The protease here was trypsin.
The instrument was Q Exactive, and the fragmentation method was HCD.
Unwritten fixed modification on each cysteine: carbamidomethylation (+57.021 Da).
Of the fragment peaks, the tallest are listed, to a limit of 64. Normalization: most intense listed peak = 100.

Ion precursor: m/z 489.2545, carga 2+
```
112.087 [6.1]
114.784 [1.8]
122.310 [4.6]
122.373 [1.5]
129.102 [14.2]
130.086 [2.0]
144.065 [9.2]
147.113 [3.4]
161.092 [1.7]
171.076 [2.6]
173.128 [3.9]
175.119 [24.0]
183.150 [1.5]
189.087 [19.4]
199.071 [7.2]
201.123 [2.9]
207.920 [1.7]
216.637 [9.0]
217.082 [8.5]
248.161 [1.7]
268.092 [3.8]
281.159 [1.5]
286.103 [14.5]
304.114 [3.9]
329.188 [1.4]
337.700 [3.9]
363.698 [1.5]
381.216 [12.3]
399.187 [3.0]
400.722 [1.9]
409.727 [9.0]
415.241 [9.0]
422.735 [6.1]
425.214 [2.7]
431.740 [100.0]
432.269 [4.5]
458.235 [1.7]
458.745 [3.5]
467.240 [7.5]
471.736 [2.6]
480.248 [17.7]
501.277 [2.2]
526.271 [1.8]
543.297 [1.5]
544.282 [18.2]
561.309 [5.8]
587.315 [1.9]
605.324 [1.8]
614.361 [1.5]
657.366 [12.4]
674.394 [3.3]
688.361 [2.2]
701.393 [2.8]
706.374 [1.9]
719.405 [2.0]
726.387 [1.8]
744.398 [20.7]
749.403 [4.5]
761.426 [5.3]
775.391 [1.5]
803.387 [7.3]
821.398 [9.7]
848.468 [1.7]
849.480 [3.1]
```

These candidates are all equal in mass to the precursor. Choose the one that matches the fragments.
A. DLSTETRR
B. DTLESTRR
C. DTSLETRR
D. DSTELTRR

(C)

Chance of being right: 99%
Annotated peaks: 112.087: imm R-NH3 | 173.128: SL-CO internal | 175.119: y1 | 189.087: a2 | 199.071: b2-H2O | 201.123: SL internal | 217.082: b2 | 281.159: y4++ | 286.103: b3-H2O | 304.114: b3 | 329.188: y5-NH3++ | 337.700: y5++ | 381.216: y6++ | 399.187: b4-H2O | 415.241: y3-NH3 | 422.735: y7-H2O++ | 431.740: y7++ | 432.269: y3 | 480.248: precursor-H2O++ | 543.297: y4-H2O | 544.282: y4-NH3 | 561.309: y4 | 657.366: y5-NH3 | 674.394: y5 | 744.398: y6-NH3 | 761.426: y6 | 775.391: a7 | 803.387: b7